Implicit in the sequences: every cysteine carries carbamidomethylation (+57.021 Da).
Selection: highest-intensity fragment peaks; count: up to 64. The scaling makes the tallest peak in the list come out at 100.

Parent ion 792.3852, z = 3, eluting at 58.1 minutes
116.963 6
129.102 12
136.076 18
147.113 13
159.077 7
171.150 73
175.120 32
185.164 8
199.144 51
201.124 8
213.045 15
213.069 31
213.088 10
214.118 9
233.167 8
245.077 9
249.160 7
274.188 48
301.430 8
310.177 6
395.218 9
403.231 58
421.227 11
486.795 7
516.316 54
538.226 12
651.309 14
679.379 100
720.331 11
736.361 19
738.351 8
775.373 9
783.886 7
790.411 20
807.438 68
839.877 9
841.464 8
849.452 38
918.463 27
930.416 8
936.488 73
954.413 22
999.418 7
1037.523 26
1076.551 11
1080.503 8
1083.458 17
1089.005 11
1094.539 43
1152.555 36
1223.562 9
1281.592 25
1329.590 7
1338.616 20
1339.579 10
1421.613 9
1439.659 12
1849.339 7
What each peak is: y1 175.120 | y2 274.188 | y3 403.231 | y4 516.316 | y5 679.379 | y6 807.438 | y9 1094.539 | y19++ 1089.005 | b2 199.144 | b7 736.361 | b8 849.452 | b9 936.488 | b10 1037.523 | b11 1152.555 | b12 1281.592 | b13 1338.616 | b14 1439.659 | b14++ 720.331 | b17++ 930.416 | y6-NH3 790.411 | y6-H2O++ 395.218 | y9-H2O 1076.551 | y19-NH3++ 1080.503 | b9-H2O 918.463 | b16-H2O++ 839.877 | a2 171.150 | GT internal 159.077 | IS internal 201.124 | DE internal 245.077 | imm(Y) 136.076
Candidates, best first:
1) VVLGDHDISTDEGTEQYIEVR, probability 0.99
Mods: none; Formula: C101H159N27O39; Intensity explained: 76%; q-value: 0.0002; Protein: pancreatic elastase (cela1.5, Q6DHC9); Location: 87-107; Order not fixed by the main ion series: L3-D7

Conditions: organism=Danio rerio. Sample details: material: gastrointestinal tract. Protease used: trypsin. Data were collected with HCD fragmentation on Q Exactive HF.